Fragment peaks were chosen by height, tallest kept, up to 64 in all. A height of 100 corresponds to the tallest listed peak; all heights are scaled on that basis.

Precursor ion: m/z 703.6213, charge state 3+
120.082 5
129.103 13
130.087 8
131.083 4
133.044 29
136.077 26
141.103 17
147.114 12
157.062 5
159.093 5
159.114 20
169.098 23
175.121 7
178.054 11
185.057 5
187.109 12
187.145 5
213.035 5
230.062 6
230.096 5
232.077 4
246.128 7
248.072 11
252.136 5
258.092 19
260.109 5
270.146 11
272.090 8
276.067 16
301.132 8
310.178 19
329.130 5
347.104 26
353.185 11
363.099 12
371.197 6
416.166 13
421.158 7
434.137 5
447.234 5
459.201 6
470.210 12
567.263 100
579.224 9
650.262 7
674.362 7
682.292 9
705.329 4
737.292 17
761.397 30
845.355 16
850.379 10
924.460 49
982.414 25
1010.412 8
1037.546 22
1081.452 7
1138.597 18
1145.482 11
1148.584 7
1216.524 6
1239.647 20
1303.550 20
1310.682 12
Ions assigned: 147.114 = y1 | 310.178 = y2 | 470.210 = y3 | 567.263 = y4 | 682.292 = y5 | 845.355 = y6 | 982.414 = y7 | 1145.482 = y8 | 1216.524 = y9 | 1303.550 = y10 | 187.109 = b2 | 129.103 = y1-H2O | 130.087 = y1-NH3 | 169.098 = b2-H2O | 329.130 = b3-H2O | 159.114 = a2 | 347.104 = C[+57.0215]DA internal | 363.099 = SC[+57.0215]D internal | 421.158 = PC[+57.0215]Y internal | 434.137 = SC[+57.0215]DA internal | 459.201 = SAYH internal | 579.224 = YHYD internal | 133.044 = imm. C(cam) | 136.077 = imm. Y
Putative IDs:
1) VSC[+57.0215]DAC[+57.0215]LSAYHYDPC[+57.0215]YK (0.99)
Calculated monoisotopic mass: 2107.8438 Da | Share of listed intensity explained: 50% | Bonds covered: 11 of 16 | From protein: Spermatogenesis-associated protein 2 (SPATA2, Q9UM82) | Location: 478-494 | Order not fixed by the main ion series: V1-S2, C3-L7

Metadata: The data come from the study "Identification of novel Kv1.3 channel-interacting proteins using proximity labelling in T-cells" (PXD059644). Sample from Homo sapiens. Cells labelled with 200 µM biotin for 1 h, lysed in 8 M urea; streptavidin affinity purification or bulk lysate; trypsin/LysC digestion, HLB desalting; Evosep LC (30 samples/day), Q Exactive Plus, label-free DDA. Recorded for this sample: strain: Jurkat clone E6-1; material: cells; medium: RPMI-1640 with 10% FBS. Digestion: trypsin. Fragment m/z values are singly charged equivalents where a charge could be assigned, and as recorded otherwise.